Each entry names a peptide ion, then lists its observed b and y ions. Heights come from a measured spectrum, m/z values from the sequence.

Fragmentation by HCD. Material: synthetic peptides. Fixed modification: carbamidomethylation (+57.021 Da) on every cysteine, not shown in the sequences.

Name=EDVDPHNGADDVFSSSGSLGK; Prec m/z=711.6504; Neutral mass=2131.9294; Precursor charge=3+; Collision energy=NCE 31
Mass;I(rel) (%);Annotation
147.113;29;y1
204.134;18;y2
245.077;21;b2
317.218;7;y3
344.145;2;b3
404.250;3;y4
435.222;14;y9²⁺
459.172;5;b4
461.272;14;y5
548.304;25;y6
583.223;4;b11²⁺
632.757;5;b12²⁺
635.336;50;y7
693.284;7;b6
706.292;2;b13²⁺
722.368;100;y8
789.363;11;y16²⁺
793.324;1;b15²⁺
837.890;15;y17²⁺
869.436;72;y9
944.937;3;y19²⁺
968.505;3;y10
1002.451;2;y20²⁺
1050.412;2;b10
1165.439;22;b11
1198.559;3;y12
1264.508;10;b12
1440.660;2;y15
1498.608;3;b14

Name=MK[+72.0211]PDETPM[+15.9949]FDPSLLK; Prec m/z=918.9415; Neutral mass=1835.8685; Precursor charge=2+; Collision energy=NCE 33
Mass;I(rel) (%);Annotation
147.113;63;y1
260.197;40;y2
373.281;11;y3
557.366;100;y5
1063.549;27;y9
1280.517;23;b10
1293.640;14;y11
1505.719;28;y13

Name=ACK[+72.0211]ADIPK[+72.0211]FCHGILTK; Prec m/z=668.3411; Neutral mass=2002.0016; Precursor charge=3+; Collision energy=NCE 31
Mass;I(rel) (%);Annotation
147.113;100;y1
248.160;68;y2
361.245;70;y3
432.191;3;b3
514.758;27;b8²⁺
636.842;56;y10²⁺
731.339;8;b6
828.440;1;y7
975.508;4;y8
1335.607;3;b10

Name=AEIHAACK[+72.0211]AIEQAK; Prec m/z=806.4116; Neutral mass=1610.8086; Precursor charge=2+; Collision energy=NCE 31
Mass;I(rel) (%);Annotation
147.113;100;y1
201.087;41;b2
218.150;54;y2
314.171;11;b3
346.208;19;y3
451.230;29;b4
475.251;30;y4
522.267;32;b5
588.335;14;y5
593.304;21;b6
659.372;5;y6
859.488;19;y7
1298.652;37;y11

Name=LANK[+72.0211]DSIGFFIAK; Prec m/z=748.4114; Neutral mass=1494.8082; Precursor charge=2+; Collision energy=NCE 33
Mass;I(rel) (%);Annotation
147.113;76;y1
185.128;89;b2
218.150;63;y2
331.234;27;y3
478.302;54;y4
682.392;83;y6
795.476;32;y7
882.508;55;y8
997.535;100;y9

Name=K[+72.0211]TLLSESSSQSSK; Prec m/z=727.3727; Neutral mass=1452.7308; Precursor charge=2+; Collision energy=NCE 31
Mass;I(rel) (%);Annotation
147.113;30;y1
234.145;12;y2
302.171;63;b2
321.177;17;y3
415.255;62;b3
528.339;13;b4
536.267;18;y5
623.299;5;y6
627.315;9;y12²⁺
654.320;1;b12²⁺
710.332;70;y7
744.414;2;b6
831.446;2;b7
839.374;39;y8
926.406;100;y9
1039.490;62;y10
1152.574;70;y11
1253.622;26;y12

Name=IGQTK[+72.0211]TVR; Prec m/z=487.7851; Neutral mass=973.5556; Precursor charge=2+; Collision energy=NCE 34
Mass;I(rel) (%);Annotation
171.113;8;b2
175.119;17;y1
274.187;7;y2
288.179;2;y4²⁺
299.171;4;b3
338.703;2;y5²⁺
375.235;17;y3
400.219;2;b4
575.351;19;y4
676.399;41;y5
804.457;20;y6
861.479;100;y7

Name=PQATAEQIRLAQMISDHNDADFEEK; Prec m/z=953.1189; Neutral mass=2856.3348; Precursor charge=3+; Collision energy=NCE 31
Mass;I(rel) (%);Annotation
147.113;100;y1
226.119;26;b2
276.155;69;y2
297.156;8;b3
405.198;27;y3
552.266;70;y4
610.247;13;y10²⁺
654.357;4;b12²⁺
667.293;19;y5
710.305;30;y12²⁺
738.330;32;y6
775.825;22;y13²⁺
839.854;36;y14²⁺
853.357;19;y7
875.373;59;y15²⁺
877.449;2;b16²⁺
931.915;75;y16²⁺
945.978;2;b17²⁺
967.400;42;y8
1104.459;16;y9
1108.611;3;b10
1219.486;28;y10
1306.518;83;y11
1419.602;12;y12
1550.643;14;y13

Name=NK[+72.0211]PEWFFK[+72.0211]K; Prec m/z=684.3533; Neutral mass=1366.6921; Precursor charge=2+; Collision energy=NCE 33
Mass;I(rel) (%);Annotation
147.113;6;y1
315.166;64;b2
347.229;24;y2
412.219;2;b3
494.297;26;y3
527.274;9;y7²⁺
627.332;2;y8²⁺
641.366;22;y4
727.341;1;b5
827.445;28;y5
956.488;11;y6
1053.540;100;y7

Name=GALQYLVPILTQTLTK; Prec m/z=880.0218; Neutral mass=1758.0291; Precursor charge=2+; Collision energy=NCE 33
Mass;I(rel) (%);Annotation
129.066;3;b2
147.113;9;y1
242.150;100;b3
248.160;10;y2
361.245;6;y3
370.208;15;b4
462.292;20;y4
533.272;12;b5
590.351;12;y5
646.356;9;b6
691.398;23;y6
745.424;4;b7
804.483;13;y7
851.511;6;y15²⁺
1014.619;73;y9
1113.688;13;y10
1226.772;7;y11

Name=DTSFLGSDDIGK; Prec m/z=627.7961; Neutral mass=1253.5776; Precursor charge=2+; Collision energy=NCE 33
Mass;I(rel) (%);Annotation
147.113;38;y1
204.134;25;y2
217.082;17;b2
304.114;9;b3
317.218;17;y3
432.245;9;y4
451.182;4;b4
476.243;7;y9²⁺
547.272;6;y5
634.304;12;y6
691.326;100;y7
804.410;68;y8
951.478;26;y9
1038.510;19;y10

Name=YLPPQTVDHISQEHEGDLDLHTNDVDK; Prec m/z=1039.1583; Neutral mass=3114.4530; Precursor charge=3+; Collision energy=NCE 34
Mass;I(rel) (%);Annotation
147.113;25;y1
262.140;50;y2
277.155;62;b2
361.208;35;y3
471.260;42;b4
590.278;43;y5
691.326;78;y6
804.368;35;y14²⁺
828.385;39;y7
941.469;100;y8
976.435;57;y17²⁺
1056.496;32;y9
1159.020;26;y20²⁺
1169.580;32;y10
1259.078;25;y22²⁺
1341.628;87;y12
1371.634;33;y24²⁺
1470.671;47;y13